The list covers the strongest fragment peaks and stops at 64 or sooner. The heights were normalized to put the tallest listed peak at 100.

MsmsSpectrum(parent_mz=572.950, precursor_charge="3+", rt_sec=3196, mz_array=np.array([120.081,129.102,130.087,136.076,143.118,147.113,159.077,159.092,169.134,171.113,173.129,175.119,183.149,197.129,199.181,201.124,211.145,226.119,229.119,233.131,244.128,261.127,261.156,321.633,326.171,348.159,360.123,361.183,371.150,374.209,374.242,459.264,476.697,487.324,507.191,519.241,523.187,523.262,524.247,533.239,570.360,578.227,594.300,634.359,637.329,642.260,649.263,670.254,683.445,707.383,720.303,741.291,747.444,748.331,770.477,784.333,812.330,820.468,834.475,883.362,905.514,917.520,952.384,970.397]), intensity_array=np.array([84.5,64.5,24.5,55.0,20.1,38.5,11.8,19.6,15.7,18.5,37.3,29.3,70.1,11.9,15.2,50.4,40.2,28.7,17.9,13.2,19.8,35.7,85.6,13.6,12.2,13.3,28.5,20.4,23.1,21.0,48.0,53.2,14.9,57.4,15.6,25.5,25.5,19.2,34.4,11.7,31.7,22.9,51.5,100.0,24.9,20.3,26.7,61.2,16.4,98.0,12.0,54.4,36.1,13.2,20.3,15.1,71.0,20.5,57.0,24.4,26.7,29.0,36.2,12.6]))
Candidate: YPDM[Oxidation]FAAASLM[Oxidation]ILNK
Confidence in the match: probable, 90%
Lower-ranked matches: PYDM[Oxidation]FAAASLM[Oxidation]ILNK - outside chance, 10%
PTMs: oxidation on M4 and oxidation on M11
Elemental formula: C77H121N17O23S2
Calculated mass: 1715.8263 Da
Explained intensity: 65%
Backbone bonds with an ion: 11 of 14
Protein match: Hydrogenase maturation factor HypB (hypB, P31902)
Species: Cupriavidus necator
Observed mass: 1715.828 Da
Residues whose order the peaks leave open: Y1-M4
Explained peaks, taking the likeliest candidate: F immonium (120.081); y1-H2O (129.102); y1-NH3 (130.087); Y immonium (136.076); y1 (147.113); int AS (159.077); int SL-CO (173.129); int SL (201.124); a2 (233.131); y2-NH3 (244.128); int LM[Oxidation] (261.127); y2 (261.156); a3 (348.159); int PDM[Oxidation] (360.123); int LM[Oxidation]I (374.209); y3 (374.242); y4 (487.324); int PDM[Oxidation]F (507.191); b4 (523.187); y5-CH4SO (570.360); int PDM[Oxidation]FA (578.227); y5 (634.359); a5 (642.260); int PDM[Oxidation]FAA (649.263); b5 (670.254); y6-CH4SO (683.445); b6 (741.291); y6 (747.444); b7-CH4SO (748.331); y7-CH4SO (770.477); a7 (784.333); b7 (812.330); y7 (834.475); b8 (883.362); y8 (905.514); b9-H2O (952.384); b9 (970.397)

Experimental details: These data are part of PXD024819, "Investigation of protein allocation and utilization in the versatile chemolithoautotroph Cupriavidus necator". The biological source of the sample is Cupriavidus necator H16. Conditions of this sample: strain: H16 (DSM 428); genome: GCA_000009285.2; material: whole cells; setting: chemostat steady state; medium: minimal medium, ammonium limitation (fructose carbon source); dilution rate: 0.20 per hour. Digestion of the proteins employed trypsin. Spectra were acquired by HCD fragmentation; the instrument was Q Exactive HF.